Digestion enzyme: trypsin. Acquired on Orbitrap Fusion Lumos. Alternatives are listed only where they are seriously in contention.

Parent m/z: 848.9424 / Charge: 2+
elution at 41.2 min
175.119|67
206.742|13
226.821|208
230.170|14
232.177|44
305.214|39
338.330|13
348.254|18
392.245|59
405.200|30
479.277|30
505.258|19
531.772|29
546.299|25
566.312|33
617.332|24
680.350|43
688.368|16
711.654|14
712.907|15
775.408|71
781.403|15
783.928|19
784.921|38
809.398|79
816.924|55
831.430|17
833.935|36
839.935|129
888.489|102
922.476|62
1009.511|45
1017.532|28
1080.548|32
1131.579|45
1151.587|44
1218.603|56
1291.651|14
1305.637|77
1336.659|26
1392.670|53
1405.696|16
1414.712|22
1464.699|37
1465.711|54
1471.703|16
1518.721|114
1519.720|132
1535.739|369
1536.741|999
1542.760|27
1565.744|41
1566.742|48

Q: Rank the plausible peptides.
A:
1) [TMTpro]-SSSNELSAAGQSVR - very high

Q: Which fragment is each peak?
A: 175.12 is y1 | 305.21 is cleaved tag | 392.25 is b1 | 479.28 is b2 | 546.30 is y5 | 566.31 is b3 | 617.33 is y6 | 680.35 is b4 | 688.37 is y7 | 775.41 is y8 | 781.40 is a5 | 809.40 is b5 | 839.94 is prec-H2O++ | 888.49 is y9 | 922.48 is b6 | 1009.51 is b7 | 1017.53 is y10 | 1080.55 is b8 | 1131.58 is y11 | 1151.59 is b9 | 1218.60 is y12 | 1305.64 is y13 | 1336.66 is b11 | 1405.70 is b12-H2O